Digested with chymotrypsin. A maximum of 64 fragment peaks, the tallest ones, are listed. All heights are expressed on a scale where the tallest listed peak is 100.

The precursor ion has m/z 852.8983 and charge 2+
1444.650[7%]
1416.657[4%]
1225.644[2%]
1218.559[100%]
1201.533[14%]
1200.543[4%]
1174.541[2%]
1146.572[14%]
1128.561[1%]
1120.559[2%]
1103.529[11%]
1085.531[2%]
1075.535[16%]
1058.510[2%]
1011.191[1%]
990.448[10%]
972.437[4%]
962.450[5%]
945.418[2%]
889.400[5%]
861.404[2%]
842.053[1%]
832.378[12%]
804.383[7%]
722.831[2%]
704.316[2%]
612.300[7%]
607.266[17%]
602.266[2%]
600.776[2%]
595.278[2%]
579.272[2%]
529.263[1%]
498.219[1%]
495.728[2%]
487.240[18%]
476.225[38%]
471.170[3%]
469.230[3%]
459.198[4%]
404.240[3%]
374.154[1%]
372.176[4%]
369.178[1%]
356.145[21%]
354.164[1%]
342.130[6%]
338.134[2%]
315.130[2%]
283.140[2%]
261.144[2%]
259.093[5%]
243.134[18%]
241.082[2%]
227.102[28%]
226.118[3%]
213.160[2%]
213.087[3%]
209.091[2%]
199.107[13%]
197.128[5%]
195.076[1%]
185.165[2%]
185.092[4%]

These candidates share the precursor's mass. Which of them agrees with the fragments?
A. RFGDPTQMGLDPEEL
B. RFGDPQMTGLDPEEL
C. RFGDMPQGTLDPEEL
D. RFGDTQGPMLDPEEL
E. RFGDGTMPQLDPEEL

C; RFGDMPQGTLDPEEL.

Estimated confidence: almost certain, 99%
Explained peaks: internal-DP-CO = 185.092; internal-PE-CO = 199.107; internal-PE-H2O = 209.091; internal-DP = 213.087; internal-PQ = 226.118; internal-PE = 227.102; internal-EE-H2O = 241.082; y2-H2O = 243.134; internal-EE = 259.093; y2 = 261.144; internal-PQG = 283.140; internal-PEE-H2O = 338.134; internal-DPE = 342.130; internal-PEE = 356.145; y3-H2O = 372.176; b4-NH3 = 459.198; y4-H2O = 469.230; internal-DPEE = 471.170; b4 = 476.225; y4 = 487.240; b9²⁺ = 495.728; a5 = 579.272; b11-H2O²⁺ = 600.776; y5 = 602.266; b5 = 607.266; internal-PQGTLD = 612.300; b6 = 704.316; b13²⁺ = 722.831; a7 = 804.383; b7 = 832.378; a8 = 861.404; b8 = 889.400; a9 = 962.450; b9-H2O = 972.437; b9 = 990.448; a10 = 1075.535; b10 = 1103.529; b11-H2O = 1200.543; b11-NH3 = 1201.533; b11 = 1218.559; a13 = 1416.657; b13 = 1444.650